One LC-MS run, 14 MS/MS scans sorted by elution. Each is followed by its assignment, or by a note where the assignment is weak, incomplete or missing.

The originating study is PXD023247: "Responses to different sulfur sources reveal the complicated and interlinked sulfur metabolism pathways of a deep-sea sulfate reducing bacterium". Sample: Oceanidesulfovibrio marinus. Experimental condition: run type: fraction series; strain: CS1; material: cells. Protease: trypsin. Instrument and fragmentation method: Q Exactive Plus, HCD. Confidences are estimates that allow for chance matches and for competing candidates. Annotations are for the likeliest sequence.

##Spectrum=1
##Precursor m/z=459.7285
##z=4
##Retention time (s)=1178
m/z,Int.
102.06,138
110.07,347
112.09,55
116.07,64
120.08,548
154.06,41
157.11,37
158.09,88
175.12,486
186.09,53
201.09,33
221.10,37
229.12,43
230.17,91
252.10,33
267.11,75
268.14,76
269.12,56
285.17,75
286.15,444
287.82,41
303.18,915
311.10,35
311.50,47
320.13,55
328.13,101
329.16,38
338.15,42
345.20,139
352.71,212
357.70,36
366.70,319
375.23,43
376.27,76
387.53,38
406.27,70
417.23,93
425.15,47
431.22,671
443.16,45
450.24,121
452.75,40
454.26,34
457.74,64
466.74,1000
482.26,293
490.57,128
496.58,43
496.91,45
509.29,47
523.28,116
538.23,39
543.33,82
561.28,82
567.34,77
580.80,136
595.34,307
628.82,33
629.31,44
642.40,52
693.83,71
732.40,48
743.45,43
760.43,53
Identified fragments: {"175.12": "y1", "303.18": "y2", "450.24": "y3", "345.20": "b1", "482.26": "b2", "595.34": "b3", "732.40": "b4", "366.70": "b4²⁺", "431.22": "b5²⁺", "287.82": "b5³⁺", "466.74": "b6²⁺", "311.50": "b6³⁺", "523.28": "b7²⁺", "580.80": "b8²⁺", "387.53": "b8³⁺", "629.31": "b9²⁺", "693.83": "b10²⁺", "157.11": "y1-H2O", "158.09": "y1-NH3", "285.17": "y2-H2O", "286.15": "y2-NH3", "561.28": "y4-H2O", "357.70": "b4-H2O²⁺", "457.74": "b6-H2O²⁺", "454.26": "a2", "567.34": "a3", "201.09": "internal-EA", "229.12": "internal-LD", "267.11": "internal-HE", "320.13": "internal-HEA-H2O", "338.15": "internal-HEA", "102.06": "Imm-E", "110.07": "Imm-H", "112.09": "Imm-R-NH3", "120.08": "Imm-F", "230.17": "tag ion"}
Possible peptides:
1) [TMT6plex]-DHIHEALDN[Ammonia-loss]EFQR, 75%

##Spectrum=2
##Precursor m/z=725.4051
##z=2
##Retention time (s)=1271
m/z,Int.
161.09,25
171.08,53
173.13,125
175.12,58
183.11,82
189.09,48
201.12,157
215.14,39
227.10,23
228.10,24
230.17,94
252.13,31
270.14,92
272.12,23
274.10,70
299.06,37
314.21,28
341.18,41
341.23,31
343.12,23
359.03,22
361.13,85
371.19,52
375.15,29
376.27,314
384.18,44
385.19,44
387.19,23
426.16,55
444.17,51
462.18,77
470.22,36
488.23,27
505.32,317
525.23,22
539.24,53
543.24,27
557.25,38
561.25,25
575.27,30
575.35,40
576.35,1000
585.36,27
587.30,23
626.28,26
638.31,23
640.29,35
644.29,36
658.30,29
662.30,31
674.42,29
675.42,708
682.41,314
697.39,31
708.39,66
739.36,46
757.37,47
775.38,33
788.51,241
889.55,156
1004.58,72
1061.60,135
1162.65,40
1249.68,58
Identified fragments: {"376.27": "y1", "505.32": "y2", "576.35": "y3", "675.42": "y4", "788.51": "y5", "889.55": "y6", "1004.58": "y7", "1061.60": "y8", "1162.65": "y9", "1249.68": "y10", "201.12": "b2", "561.25": "b6", "662.30": "b7", "775.38": "b8", "183.11": "b2-H2O", "270.14": "b3-H2O", "371.19": "b4-H2O", "543.24": "b6-H2O", "644.29": "b7-H2O", "757.37": "b8-H2O", "173.13": "a2", "161.09": "internal-TS-CO", "171.08": "internal-TS-H2O", "189.09": "internal-TS", "215.14": "internal-TL", "274.10": "internal-TGD", "314.21": "internal-TLV", "361.13": "internal-STGD", "375.15": "internal-TGDT", "387.19": "internal-GDTL", "230.17": "tag ion"}
Possible peptides:
1) VTSTGDTLVAEK[TMT6plex], 99%
Precursor mass error: +2.1 ppm | Share of listed intensity explained: 74% | Bonds covered: 10 of 11 | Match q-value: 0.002 | Protein match: Elongation factor G (fusA, A0A6P1ZPD8) | Protein's organism: Oceanidesulfovibrio marinus

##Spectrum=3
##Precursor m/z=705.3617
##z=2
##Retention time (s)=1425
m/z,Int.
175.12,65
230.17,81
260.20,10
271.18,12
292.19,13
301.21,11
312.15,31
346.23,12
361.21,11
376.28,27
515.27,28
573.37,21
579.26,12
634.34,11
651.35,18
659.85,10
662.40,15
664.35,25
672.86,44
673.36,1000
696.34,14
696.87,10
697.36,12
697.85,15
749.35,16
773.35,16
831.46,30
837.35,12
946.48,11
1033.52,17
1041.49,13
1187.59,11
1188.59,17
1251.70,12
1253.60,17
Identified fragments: {"175.12": "y1", "573.37": "y5", "831.46": "y7", "946.48": "y8", "1033.52": "y9", "579.26": "b3", "837.35": "b5", "271.18": "y2-NH3", "515.27": "b3-CH4SO", "773.35": "b5-CH4SO", "673.36": "parent-CH4SO²⁺", "230.17": "tag ion"}
Possible peptides:
1) [TMT6plex]-M[Oxidation]SDEELATLR, 90%
Precursor mass error: +1.2 ppm | Share of listed intensity explained: 78% | Bonds covered: 5 of 9 | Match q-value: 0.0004 | Protein match: Alkylhydroperoxidase family enzyme, contains CxxC motif (DQK91_15660, A0A6P1ZDI2) | Protein's organism: Oceanidesulfovibrio marinus

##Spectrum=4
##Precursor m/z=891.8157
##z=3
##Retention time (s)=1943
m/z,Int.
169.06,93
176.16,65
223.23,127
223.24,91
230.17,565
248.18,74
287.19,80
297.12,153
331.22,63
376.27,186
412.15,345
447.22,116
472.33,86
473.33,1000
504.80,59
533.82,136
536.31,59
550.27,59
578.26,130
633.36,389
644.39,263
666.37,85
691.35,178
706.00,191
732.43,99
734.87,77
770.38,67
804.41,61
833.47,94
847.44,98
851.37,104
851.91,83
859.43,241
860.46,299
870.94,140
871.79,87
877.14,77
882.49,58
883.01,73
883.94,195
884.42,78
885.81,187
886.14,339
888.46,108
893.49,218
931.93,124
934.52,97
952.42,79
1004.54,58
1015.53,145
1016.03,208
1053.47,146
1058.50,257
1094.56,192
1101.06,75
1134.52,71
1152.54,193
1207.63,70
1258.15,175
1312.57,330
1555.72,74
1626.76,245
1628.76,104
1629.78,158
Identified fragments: {"376.27": "y1", "473.33": "y2", "644.39": "y4", "888.46": "y6", "804.41": "y13²⁺", "331.22": "b1", "533.82": "b5²⁺", "893.49": "b12²⁺", "1015.53": "b14²⁺", "1101.06": "b16²⁺", "885.81": "parent-H2O³⁺", "886.14": "parent-NH3³⁺", "732.43": "internal-NYK[TMT6plex]P", "230.17": "tag ion", "1016.03": "b14²⁺ 13C"}
Possible peptides:
1) [TMT6plex]-TTNYK[TMT6plex]PSISVVDEDGNPK[TMT6plex] with a sodium ion in place of a proton (+21.982 Da); the site is not settled, 40%

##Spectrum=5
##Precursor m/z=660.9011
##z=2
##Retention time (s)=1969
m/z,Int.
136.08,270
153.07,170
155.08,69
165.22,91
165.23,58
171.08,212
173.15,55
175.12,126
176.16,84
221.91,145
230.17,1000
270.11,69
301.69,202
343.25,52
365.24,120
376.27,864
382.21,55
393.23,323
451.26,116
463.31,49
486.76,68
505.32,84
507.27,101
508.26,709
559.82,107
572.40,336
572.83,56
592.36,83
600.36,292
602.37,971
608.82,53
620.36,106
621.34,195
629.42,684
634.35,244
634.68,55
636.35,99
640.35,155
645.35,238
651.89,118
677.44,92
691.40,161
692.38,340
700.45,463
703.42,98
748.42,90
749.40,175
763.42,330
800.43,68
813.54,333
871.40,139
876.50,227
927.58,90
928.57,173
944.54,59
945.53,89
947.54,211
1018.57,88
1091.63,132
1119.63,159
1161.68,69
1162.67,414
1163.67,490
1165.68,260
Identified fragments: {"376.27": "y1", "572.40": "y3", "629.42": "y4", "700.45": "y5", "813.54": "y6", "928.57": "y7", "393.23": "b1", "508.26": "b2", "621.34": "b3", "692.38": "b4", "749.40": "b5", "945.53": "b7", "365.24": "a1", "651.89": "parent-H2O²⁺", "136.08": "Imm-Y", "230.17": "tag ion"}
Possible peptides:
1) [TMT6plex]-YN[Deamidated]LAGPVK[TMT6plex], 99%
Precursor mass error: +1.6 ppm | Share of listed intensity explained: 45% | Bonds covered: 6 of 7 | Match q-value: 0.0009 | Protein match: sulfate adenylyltransferase (sat, A0A6P1ZKR7) | Protein's organism: Oceanidesulfovibrio marinus

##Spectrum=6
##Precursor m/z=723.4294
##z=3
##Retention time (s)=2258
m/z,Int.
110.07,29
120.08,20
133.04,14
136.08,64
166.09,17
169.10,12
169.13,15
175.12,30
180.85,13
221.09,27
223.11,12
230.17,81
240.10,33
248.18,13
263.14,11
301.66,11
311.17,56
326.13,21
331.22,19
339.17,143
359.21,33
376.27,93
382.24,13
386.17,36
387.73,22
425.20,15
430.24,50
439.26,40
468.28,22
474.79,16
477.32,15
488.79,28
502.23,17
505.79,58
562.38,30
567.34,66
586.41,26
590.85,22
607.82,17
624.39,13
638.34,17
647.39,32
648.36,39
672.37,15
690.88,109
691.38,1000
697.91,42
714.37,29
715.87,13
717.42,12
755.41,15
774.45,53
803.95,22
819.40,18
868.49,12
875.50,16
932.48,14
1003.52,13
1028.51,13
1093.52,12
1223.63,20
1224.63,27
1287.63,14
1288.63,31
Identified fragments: {"376.27": "y1", "562.38": "y3", "774.45": "y5", "387.73": "y5²⁺", "875.50": "y6", "359.21": "b1", "505.79": "b7²⁺", "590.85": "b9²⁺", "647.39": "b10²⁺", "697.91": "b11²⁺", "803.95": "b13²⁺", "331.22": "a1", "717.42": "parent-H2O³⁺", "230.17": "tag ion"}
Possible peptides:
1) [TMT6plex]-EAIRPVDVAITPDSVK[TMT6plex], 85%
Precursor mass error: +2.1 ppm | Share of listed intensity explained: 19% | Bonds covered: 7 of 15 | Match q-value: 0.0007 | Protein match: DNA topoisomerase 1 (topA, A0ABX6NIU0) | Protein's organism: Oceanidesulfovibrio marinus

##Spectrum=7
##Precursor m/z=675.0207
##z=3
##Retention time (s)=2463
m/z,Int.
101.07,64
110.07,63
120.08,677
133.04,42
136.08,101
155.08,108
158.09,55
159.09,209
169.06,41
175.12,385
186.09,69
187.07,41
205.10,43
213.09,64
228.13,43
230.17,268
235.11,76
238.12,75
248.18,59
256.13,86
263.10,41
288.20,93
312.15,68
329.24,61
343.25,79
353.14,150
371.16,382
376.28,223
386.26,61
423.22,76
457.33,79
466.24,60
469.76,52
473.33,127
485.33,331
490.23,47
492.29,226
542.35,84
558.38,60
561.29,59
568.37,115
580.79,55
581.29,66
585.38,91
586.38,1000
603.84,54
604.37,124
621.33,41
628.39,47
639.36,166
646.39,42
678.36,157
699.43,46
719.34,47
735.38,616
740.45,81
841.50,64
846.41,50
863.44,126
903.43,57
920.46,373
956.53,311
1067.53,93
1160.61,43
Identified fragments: {"175.12": "y1", "288.20": "y2", "492.29": "y4", "621.33": "y5", "678.36": "y6", "735.38": "y7", "863.44": "y8", "920.46": "y9", "1067.53": "y10", "719.34": "y14²⁺", "329.24": "b1", "386.26": "b2", "485.33": "b3", "586.38": "b4", "740.45": "b6", "841.50": "b7", "956.53": "b8", "1160.61": "b10", "158.09": "y1-NH3", "846.41": "y8-NH3", "423.22": "y8-H2O²⁺", "903.43": "y9-NH3", "568.37": "b4-H2O", "457.33": "a3", "558.38": "a4", "155.08": "internal-PG", "169.06": "internal-GE-H2O", "186.09": "internal-GQ", "187.07": "internal-GE", "205.10": "internal-FG", "235.11": "internal-DF-CO", "238.12": "internal-TPG-H2O", "256.13": "internal-TPG", "263.10": "internal-DF", "371.16": "internal-PGTD", "101.07": "Imm-Q", "120.08": "Imm-F", "230.17": "tag ion"}
Possible peptides:
1) [TMT6plex]-VGVTPGTDFGQGGEGFIR, 99%
Precursor mass error: +1.4 ppm | Share of listed intensity explained: 75% | Bonds covered: 15 of 17 | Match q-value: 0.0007

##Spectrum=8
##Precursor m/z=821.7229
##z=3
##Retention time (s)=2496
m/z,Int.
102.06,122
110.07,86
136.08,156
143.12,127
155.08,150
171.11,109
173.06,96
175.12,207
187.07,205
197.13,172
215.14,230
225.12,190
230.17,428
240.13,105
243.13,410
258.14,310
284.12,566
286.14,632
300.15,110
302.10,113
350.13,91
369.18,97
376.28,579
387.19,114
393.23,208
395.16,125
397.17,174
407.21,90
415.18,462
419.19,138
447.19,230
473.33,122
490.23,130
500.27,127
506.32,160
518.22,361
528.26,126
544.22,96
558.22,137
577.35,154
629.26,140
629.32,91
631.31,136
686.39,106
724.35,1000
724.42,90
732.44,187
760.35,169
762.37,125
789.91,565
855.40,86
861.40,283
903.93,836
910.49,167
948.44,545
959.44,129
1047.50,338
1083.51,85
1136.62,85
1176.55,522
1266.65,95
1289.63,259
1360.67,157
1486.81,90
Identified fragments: {"175.12": "y1", "407.21": "y3", "724.35": "y6", "861.40": "y7", "948.44": "y8", "1047.50": "y9", "1176.55": "y10", "1289.63": "y11", "1360.67": "y12", "762.37": "y13²⁺", "855.40": "y15²⁺", "903.93": "y16²⁺", "173.06": "b2", "286.14": "b3", "415.18": "b4", "528.26": "b5", "959.44": "y17-H2O²⁺", "397.17": "b4-H2O", "258.14": "a3", "387.19": "a4", "500.27": "a5", "143.12": "internal-GI-CO", "155.08": "internal-PG", "171.11": "internal-GI", "187.07": "internal-GE", "215.14": "internal-IE-CO", "225.12": "internal-IE-H2O", "243.13": "internal-IE", "284.12": "internal-EPG", "300.15": "internal-GIE", "350.13": "internal-GEY", "447.19": "internal-PGEY", "518.22": "internal-PGEYA", "631.31": "internal-PGEYAI", "102.06": "Imm-E", "110.07": "Imm-H", "136.08": "Imm-Y"}
Possible peptides:
1) DGIELEPGEYAIEVSHPGYMTR, 99%
Precursor mass error: +1.8 ppm | Share of listed intensity explained: 68% | Bonds covered: 16 of 21 | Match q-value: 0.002

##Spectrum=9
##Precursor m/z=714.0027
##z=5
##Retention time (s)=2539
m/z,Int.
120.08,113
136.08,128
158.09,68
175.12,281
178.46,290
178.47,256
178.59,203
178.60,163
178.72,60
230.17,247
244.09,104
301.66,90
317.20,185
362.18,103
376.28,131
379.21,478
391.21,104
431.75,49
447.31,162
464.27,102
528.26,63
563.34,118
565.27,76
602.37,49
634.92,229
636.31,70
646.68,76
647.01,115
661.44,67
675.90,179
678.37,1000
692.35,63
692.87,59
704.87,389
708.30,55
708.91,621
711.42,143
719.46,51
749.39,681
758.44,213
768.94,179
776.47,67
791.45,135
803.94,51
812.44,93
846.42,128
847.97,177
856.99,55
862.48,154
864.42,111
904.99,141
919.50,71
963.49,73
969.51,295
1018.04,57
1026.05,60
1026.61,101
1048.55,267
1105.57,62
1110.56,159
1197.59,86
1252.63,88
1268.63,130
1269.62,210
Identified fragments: {"376.28": "y1", "447.31": "y2", "661.44": "y4", "776.47": "y5", "1026.61": "y7", "563.34": "y8²⁺", "708.91": "y11²⁺", "758.44": "y12²⁺", "675.90": "b10²⁺", "711.42": "b11²⁺", "768.94": "b12²⁺", "812.44": "b13²⁺", "847.97": "b14²⁺", "904.99": "b15²⁺", "969.51": "b16²⁺", "1026.05": "b17²⁺", "803.94": "b13-NH3²⁺", "391.21": "internal-VPGH", "528.26": "internal-PGHVH", "230.17": "tag ion"}
Possible peptides:
1) [TMT6plex]-EELNRPLIGVAN[Deamidated]SANEIVPGHVHLDTIAK[TMT6plex], 98%
Precursor mass error: +2.8 ppm | Share of listed intensity explained: 30% | Bonds covered: 15 of 28 | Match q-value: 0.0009 | Protein match: Dihydroxy-acid dehydratase (ilvD, A0A6P1ZKK4) | Protein's organism: Oceanidesulfovibrio marinus

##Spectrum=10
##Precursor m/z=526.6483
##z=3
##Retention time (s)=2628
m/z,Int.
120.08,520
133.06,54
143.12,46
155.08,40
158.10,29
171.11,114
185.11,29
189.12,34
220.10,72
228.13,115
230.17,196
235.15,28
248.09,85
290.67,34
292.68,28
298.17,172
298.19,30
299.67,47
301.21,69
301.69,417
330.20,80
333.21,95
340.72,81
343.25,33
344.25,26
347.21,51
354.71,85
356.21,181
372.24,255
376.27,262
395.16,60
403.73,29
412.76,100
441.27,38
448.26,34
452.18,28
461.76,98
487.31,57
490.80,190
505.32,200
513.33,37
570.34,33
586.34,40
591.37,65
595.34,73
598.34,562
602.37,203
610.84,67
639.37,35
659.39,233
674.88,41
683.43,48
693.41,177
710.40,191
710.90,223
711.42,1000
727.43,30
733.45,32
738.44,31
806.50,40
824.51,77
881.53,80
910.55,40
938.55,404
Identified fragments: {"376.27": "y1", "490.80": "y7²⁺", "639.37": "y10²⁺", "301.21": "b1", "372.24": "b2", "598.34": "b4", "711.42": "b5", "824.51": "b6", "881.53": "b7", "938.55": "b8", "595.34": "y9-NH3²⁺", "693.41": "b5-H2O", "344.25": "a2", "570.34": "a4", "683.43": "a5", "910.55": "a8", "143.12": "internal-LG-CO", "171.11": "internal-LG", "228.13": "internal-LGG", "356.21": "internal-ELL", "230.17": "tag ion"}
Possible peptides:
1) [TMT6plex]-AAPELLGGLEK[TMT6plex] with a sodium ion in place of a proton (+21.982 Da); the site is not settled, 90%
Protein match: Polyribonucleotide nucleotidyltransferase (pnp, A0ABX6NLN8) | Protein's organism: Oceanidesulfovibrio marinus

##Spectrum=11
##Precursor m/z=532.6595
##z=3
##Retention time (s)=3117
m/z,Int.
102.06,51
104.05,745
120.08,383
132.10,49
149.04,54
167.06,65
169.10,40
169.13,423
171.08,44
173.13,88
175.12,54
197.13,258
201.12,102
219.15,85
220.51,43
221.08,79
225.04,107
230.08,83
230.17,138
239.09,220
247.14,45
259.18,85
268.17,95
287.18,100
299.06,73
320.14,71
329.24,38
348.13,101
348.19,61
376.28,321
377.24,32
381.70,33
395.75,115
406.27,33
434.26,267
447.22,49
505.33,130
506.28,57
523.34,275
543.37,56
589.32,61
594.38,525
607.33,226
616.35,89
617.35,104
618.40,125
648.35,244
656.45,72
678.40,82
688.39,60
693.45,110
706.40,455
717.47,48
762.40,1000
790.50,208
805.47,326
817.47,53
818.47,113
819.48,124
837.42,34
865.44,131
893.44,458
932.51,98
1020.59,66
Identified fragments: {"376.28": "y1", "523.34": "y2", "594.38": "y3", "693.45": "y4", "790.50": "y5", "395.75": "y5²⁺", "377.24": "b1", "506.28": "b2", "607.33": "b3", "706.40": "b4", "805.47": "b5", "505.33": "y2-H2O", "589.32": "b3-H2O", "688.39": "b4-H2O", "678.40": "a4", "268.17": "internal-PVA", "102.06": "Imm-E", "120.08": "Imm-F", "230.17": "tag ion"}
Possible peptides:
1) [TMT6plex]-FETVVPVAFK[TMT6plex] as its M+1 isotope, 99%
Share of listed intensity explained: 37% | Bonds covered: 9 of 9 | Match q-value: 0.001 | Protein match: CRISPR-associated endonuclease Cas1 (cas1e, A0ABX6NCQ3) | Protein's organism: Oceanidesulfovibrio marinus

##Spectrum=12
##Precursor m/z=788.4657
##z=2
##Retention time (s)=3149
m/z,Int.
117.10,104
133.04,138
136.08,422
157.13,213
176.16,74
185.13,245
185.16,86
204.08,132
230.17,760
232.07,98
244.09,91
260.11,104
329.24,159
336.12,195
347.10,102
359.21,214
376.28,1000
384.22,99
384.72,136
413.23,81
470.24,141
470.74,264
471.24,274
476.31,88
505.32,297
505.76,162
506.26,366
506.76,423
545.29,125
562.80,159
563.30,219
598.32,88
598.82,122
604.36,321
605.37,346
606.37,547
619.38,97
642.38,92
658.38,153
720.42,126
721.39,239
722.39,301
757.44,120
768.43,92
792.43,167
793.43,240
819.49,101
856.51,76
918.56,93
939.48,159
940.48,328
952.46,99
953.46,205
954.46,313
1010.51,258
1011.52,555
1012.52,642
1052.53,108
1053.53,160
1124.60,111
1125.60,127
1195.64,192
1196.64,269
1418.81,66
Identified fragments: {"376.28": "y1", "619.38": "y3", "720.42": "y4", "819.49": "y5", "918.56": "y6", "359.21": "b1", "545.29": "b2", "658.38": "b3", "757.44": "b4", "856.51": "b5", "230.17": "tag ion"}
Possible peptides:
1) [TMT6plex]-EWIVVTGWK[TMT6plex], 90%
Precursor mass error: -3.7 ppm | Share of listed intensity explained: 21% | Bonds covered: 7 of 8 | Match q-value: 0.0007

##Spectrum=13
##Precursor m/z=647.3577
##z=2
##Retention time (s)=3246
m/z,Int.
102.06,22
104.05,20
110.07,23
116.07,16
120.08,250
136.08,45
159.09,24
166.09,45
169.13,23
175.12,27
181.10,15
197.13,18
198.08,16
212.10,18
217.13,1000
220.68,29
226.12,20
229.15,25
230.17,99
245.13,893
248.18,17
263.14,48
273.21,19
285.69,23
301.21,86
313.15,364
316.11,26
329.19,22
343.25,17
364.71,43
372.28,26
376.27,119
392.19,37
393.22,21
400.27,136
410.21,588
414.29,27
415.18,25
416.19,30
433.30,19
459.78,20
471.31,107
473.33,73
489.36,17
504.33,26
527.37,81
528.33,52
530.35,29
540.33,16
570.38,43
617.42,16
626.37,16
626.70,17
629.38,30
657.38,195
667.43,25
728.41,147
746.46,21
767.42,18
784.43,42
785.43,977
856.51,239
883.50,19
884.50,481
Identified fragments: {"166.09": "y1", "313.15": "y2", "410.21": "y3", "301.21": "b1", "400.27": "b2", "471.31": "b3", "528.33": "b4", "657.38": "b5", "728.41": "b6", "785.43": "b7", "884.50": "b8", "392.19": "y3-H2O", "767.42": "b7-H2O", "273.21": "a1", "372.28": "a2", "629.38": "a5", "856.51": "a8", "169.13": "internal-VP-CO", "197.13": "internal-VP", "217.13": "internal-PF-CO", "245.13": "internal-PF", "102.06": "Imm-E", "120.08": "Imm-F", "230.17": "tag ion"}
Possible peptides:
1) [TMT6plex]-AVAGEAGVPFF, 99%
Precursor mass error: +3.1 ppm | Share of listed intensity explained: 83% | Bonds covered: 10 of 10 | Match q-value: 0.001 | Protein match: ATP-dependent zinc metalloprotease FtsH (ftsH, A0ABX6NET4) | Protein's organism: Oceanidesulfovibrio marinus

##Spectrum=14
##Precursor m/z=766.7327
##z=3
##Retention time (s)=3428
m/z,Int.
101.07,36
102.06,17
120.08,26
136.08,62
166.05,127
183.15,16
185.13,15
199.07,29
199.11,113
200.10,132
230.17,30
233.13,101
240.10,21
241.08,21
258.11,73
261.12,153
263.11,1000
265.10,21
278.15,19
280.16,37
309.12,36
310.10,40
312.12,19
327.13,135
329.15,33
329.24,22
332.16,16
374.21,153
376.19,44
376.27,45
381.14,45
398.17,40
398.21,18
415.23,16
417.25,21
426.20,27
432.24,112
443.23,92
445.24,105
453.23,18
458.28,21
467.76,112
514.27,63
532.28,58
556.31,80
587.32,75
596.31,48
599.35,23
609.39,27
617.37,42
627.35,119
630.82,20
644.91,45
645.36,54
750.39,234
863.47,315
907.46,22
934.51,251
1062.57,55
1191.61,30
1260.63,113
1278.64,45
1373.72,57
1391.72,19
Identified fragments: {"166.05": "y1", "263.11": "y2", "376.19": "y3", "907.46": "y8", "329.24": "b1", "458.28": "b2", "587.32": "b3", "750.39": "b4", "863.47": "b5", "934.51": "b6", "1062.57": "b7", "1191.61": "b8", "1278.64": "b9", "1391.72": "b10", "199.11": "y2-CH4SO", "1260.63": "b9-H2O", "1373.72": "b10-H2O", "185.13": "internal-LA", "200.10": "internal-AQ", "233.13": "internal-PY-CO", "240.10": "internal-QE-H2O", "258.11": "internal-QE", "261.12": "internal-PY", "329.15": "internal-AQE", "374.21": "internal-IPY", "445.24": "internal-PYLA", "532.28": "internal-PYLAS", "645.36": "internal-PYLASL", "101.07": "Imm-Q", "102.06": "Imm-E", "136.08": "Imm-Y", "230.17": "tag ion"}
Possible peptides:
1) [TMT6plex]-VEEYLAQESIPYLASLPM[Oxidation], 99%
Precursor mass error: +2.6 ppm | Share of listed intensity explained: 72% | Bonds covered: 13 of 17 | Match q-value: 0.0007